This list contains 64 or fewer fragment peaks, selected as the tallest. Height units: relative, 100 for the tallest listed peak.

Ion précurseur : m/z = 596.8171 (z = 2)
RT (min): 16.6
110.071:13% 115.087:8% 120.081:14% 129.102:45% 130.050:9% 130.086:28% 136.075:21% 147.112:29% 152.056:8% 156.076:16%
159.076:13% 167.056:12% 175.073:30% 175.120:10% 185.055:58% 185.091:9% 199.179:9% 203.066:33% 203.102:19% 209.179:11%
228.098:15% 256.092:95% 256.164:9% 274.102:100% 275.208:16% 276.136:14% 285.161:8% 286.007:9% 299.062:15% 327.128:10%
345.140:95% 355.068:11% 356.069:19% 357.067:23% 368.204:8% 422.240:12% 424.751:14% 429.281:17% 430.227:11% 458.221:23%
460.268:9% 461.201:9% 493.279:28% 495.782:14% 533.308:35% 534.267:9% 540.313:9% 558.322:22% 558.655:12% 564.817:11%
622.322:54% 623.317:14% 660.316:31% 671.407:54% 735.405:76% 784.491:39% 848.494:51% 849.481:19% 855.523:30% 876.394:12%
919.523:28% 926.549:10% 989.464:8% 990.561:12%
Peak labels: 147.11 -> y1 +K, 275.21 -> y2 +K, 422.24 -> y3 +M[+15.9949], 493.28 -> y4 +A, 622.32 -> y5 +E, 735.41 -> y6 +I, 368.20 -> y6(2+), 848.49 -> y7 +L, 424.75 -> y7(2+), 919.52 -> y8 +A, 460.27 -> y8(2+), 990.56 -> y9 +A, 495.78 -> y9(2+), 203.07 -> b2 +DS, 274.10 -> b3 +A, 345.14 -> b4 +A, 458.22 -> b5 +L, 129.10 -> y1-H2O, 130.09 -> y1-NH3, 429.28 -> y4-CH4SO, 558.32 -> y5-CH4SO, 671.41 -> y6-CH4SO, 784.49 -> y7-CH4SO, 855.52 -> y8-CH4SO, 185.06 -> b2-H2O, 256.09 -> b3-H2O, 327.13 -> b4-H2O, 175.07 -> a2, 430.23 -> a5, 564.82 -> prec-CH4SO(2+), 159.08 -> internal SA, 256.16 -> internal AAL, 276.14 -> internal M[+15.9949]K
Interpretation: DSAALIEAM[+15.9949]KK
Assignment confidence: 99%
Modifications: oxidation on M9; Calculated monoisotopic mass: 1191.6169 Da; Error: +2.3 ppm; Share of listed intensity explained: 72%; Bond coverage: 9 of 10; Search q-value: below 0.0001; Precursor neutral mass: 1191.620 Da; Residues the ladder does not order: D1-S2

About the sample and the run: Proteolysis was carried out with trypsin. These are HCD spectra acquired on Q Exactive.